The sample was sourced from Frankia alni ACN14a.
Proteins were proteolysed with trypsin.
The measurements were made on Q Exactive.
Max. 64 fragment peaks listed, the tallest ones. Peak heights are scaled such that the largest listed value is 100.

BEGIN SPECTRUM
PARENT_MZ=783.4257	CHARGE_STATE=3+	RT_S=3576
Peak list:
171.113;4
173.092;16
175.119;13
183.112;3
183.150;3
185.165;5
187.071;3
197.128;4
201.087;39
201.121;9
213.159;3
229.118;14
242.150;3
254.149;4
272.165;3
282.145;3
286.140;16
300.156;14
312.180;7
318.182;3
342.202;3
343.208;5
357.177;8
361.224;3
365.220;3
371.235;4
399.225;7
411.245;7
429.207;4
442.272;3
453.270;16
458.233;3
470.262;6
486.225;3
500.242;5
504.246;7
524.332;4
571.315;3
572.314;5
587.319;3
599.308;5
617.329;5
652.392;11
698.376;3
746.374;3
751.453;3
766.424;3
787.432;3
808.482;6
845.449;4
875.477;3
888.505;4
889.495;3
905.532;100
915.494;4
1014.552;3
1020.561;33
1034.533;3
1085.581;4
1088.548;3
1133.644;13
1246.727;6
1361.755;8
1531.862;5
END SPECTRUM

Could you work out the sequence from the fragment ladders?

The precursor sits at m/z 783.4257 with charge 3+, so the neutral mass is 2347.255 Da.

From the C-terminus, the y series, with water plus one proton (19.018) as its origin:
y1 175.119: +156.101 = R
y2 312.180: +137.061 = H
y3 411.245: +99.065 = V
y4 524.332: +113.087 = L/I
y5 652.392: +128.060 = Q
y6 751.453: +99.061 = V
y7 808.482: +57.029 = G
y8 905.532: +97.050 = P
y9 1020.561: +115.029 = D
y10 1133.644: +113.083 = L/I
y11 1246.727: +113.083 = L/I
y12 1361.755: +115.028 = D
y14 1531.862: +170.107 = possibly A + V, or G + L/I (order not shown)
The gap from the last y ion to the whole peptide (MH+) is 816.40, which corresponds to residues left unassigned

For the b series, read from the N-terminus and start from a proton (1.007):
b2 201.087: +200.080 = possibly A + E (order not shown)
b3 300.156: +99.069 = V
b? 486.225: +186.069 = possibly W, or A + D, or E + G (order not shown)
b? 599.308: +113.083 = L/I
b? 746.374: +147.066 = F

b 746.374 plus y 1531.862 differs from the neutral mass plus two protons by 71.03 = A

What the steps support is {200.080}V{186.069}LFA{170.107}DLLDPGVQLVHR; they leave the rest open. Mass does not tell L from I, so L stands for either.

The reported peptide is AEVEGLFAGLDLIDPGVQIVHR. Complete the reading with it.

AE weighs 200.080, for the gap of 200.080.
EG weighs 186.064, for the gap of 186.069.
GL weighs 170.106, for the gap of 170.107.
Total: 2347.254 Da calculated, 2347.255 Da from the precursor.

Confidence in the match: secure, 99%
Annotation: 171.113 int(GL) | 173.092 a2+ | 175.119 y1+ | 185.165 int(IV-CO) | 187.071 int(EG) | 201.087 b2+ | 213.159 int(IV) | 229.118 int(EV) | 242.150 int(QI) | 254.149 int(PGV) | 282.145 b3-H2O+ | 286.140 int(VEG) | 300.156 b3+ | 312.180 y2+ | 318.182 y5-NH3++ | 342.202 int(LDL) | 357.177 int(AGLD) | 399.225 int(VEGL) | 411.245 y3+ | 453.270 y8++ | 486.225 b5+ | 524.332 y4+ | 599.308 b6+ | 652.392 y5+ | 746.374 b7+ | 751.453 y6+ | 808.482 y7+ | 888.505 y8-NH3+ | 905.532 y8+ | 1020.561 y9+ | 1133.644 y10+ | 1246.727 y11+ | 1361.755 y12+ | 1531.862 y14+